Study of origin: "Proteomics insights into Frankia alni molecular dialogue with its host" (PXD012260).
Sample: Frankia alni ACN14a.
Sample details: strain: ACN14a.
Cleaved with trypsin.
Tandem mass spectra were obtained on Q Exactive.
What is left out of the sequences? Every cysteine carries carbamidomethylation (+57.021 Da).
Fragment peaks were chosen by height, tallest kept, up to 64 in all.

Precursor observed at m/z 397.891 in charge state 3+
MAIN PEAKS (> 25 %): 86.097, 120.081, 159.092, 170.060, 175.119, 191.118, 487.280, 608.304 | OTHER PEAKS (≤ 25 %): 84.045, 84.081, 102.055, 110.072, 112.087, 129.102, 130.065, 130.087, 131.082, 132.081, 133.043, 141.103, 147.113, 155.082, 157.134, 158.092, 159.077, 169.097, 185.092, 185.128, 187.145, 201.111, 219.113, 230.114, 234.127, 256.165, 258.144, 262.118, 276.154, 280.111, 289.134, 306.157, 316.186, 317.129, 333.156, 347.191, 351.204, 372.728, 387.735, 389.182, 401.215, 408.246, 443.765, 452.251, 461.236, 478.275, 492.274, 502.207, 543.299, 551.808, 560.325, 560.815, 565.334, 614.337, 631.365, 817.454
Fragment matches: 175.119 y1, 560.325 y5, 631.365 y6, 316.186 y6++, 372.728 y7++, 408.246 y8++, 443.765 y9++, 487.280 y10++, 560.815 y11++, 219.113 b2, 158.092 y1-NH3, 478.275 y10-H2O++, 551.808 y11-H2O++, 191.118 a2, 131.082 int SA-CO, 157.134 int AL-CO, 159.077 int SA, 185.128 int AL, 230.114 int SAA, 256.165 int AAL, 86.097 Imm-L/I, 112.087 Imm-R-NH3, 120.081 Imm-F
Call: AFSAALAAASRR
Estimated probability: 0.99
Modified residues: none | Elemental formula: C51H86N18O15 | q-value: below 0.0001 | Protein match: Macro domain-containing protein (FRAAL0952, Q0RS47) | Location: 162-173 | Organism: Frankia alni | Order not shown by the fragments: A8-R11